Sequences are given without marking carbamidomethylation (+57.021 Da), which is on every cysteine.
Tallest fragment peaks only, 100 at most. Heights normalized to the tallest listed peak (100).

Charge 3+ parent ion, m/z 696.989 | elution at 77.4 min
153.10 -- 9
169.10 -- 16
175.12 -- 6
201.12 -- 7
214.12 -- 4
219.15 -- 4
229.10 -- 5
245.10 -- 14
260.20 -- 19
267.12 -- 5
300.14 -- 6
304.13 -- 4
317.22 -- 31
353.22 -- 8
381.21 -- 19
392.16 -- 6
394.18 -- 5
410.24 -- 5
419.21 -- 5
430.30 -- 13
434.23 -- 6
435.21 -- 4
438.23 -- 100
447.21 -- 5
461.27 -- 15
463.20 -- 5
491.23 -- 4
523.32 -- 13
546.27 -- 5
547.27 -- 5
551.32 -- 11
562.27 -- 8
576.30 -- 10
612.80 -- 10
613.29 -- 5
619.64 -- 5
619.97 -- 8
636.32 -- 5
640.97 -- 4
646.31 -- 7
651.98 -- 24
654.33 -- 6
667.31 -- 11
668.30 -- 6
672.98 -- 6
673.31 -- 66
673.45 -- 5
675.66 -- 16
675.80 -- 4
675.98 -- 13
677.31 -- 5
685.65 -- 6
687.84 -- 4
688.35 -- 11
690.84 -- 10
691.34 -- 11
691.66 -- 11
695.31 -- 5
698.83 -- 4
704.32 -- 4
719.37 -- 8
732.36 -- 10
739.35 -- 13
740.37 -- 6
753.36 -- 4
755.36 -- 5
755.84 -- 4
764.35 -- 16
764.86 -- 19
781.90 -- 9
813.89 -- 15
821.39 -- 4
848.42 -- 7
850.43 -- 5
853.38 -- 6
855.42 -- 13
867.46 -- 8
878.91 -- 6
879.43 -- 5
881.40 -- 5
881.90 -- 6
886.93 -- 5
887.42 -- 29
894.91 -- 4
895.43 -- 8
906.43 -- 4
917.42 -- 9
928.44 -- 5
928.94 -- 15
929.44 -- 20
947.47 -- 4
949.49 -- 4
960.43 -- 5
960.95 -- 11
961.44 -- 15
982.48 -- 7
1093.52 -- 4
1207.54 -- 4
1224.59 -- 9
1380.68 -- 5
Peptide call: APMFVMGMNQDKYDNSLK, probability 99%
Mods: none | Elemental formula: C90H141N23O28S3 | Monoisotopic mass: 2087.9479 Da | Share of listed intensity explained: 25% | Backbone bonds with an ion: 13 of 17 | Measured neutral mass: 2087.945 Da | Specificity: one end was not made by the enzyme
Interpreted peaks: 169.10 (b2); 260.20 (y2); 300.14 (b3); 419.21 (a4); 434.23 (y7++); 447.21 (b4); 461.27 (y4); 546.27 (b5); 547.27 (y9-NH3++); 576.30 (y5); 612.80 (y10++); 673.31 (y17+++); 675.80 (b12++); 677.31 (b6); 739.35 (y6); 850.43 (y7-NH3); 867.46 (y7); 895.43 (y15++); 960.95 (y16++); 982.48 (y8); 1093.52 (y9-NH3); 1207.54 (y10-NH3); 1224.59 (y10)

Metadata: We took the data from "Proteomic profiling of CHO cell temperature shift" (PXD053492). The sample originates from Cricetulus griseus. Recorded for this sample: strain: CHO-K1 (monoclonal antibody producing); material: cells; medium: SFM-II; treatment: temperature shift to 31 °C. Digestion of the proteins employed trypsin. Which instrument and fragmentation? Orbitrap Eclipse and HCD.